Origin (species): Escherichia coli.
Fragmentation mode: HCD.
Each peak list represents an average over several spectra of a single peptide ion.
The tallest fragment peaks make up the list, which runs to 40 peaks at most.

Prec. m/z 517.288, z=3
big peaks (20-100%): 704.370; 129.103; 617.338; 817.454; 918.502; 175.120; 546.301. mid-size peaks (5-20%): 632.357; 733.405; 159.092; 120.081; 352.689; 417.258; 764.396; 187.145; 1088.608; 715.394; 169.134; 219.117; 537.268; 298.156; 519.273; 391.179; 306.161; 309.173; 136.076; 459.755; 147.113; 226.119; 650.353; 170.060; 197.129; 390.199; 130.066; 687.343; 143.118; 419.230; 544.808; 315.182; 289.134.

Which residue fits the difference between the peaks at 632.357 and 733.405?
They sit 101.048 apart, and that matches threonine (T) (residue mass 101.048).

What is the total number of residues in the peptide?
13 residues long.

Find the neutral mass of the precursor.
Evaluating 3 × (m/z − 1.00728) gives 1548.842 Da.

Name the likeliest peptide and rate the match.
KWFGITLSAENKR
Probability correct: 99%

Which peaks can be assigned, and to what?
120.081: immonium F, 159.092: immonium W, 175.120: y1, 298.156: b2-NH3, 309.173: y5²⁺, 315.182: b2, 352.689: y6²⁺, 391.179: int(WFG), 417.258: y3, 419.230: int(FGIT), 459.755: y8²⁺, 519.273: b4, 544.808: y10²⁺, 546.301: y4, 617.338: y5, 632.357: b5, 687.343: y6-NH3, 704.370: y6, 715.394: b6-H2O, 733.405: b6, 817.454: y7, 918.502: y8, 1088.608: y10

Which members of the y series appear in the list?
y1, y3, y4, y5, y6, y7, y8 and y10.

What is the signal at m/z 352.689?
The peak at m/z 352.689 comes from y6²⁺, that is, the last 6 residues (SAENKR), charge 2+.

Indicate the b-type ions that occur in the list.
b2, b4, b5 and b6.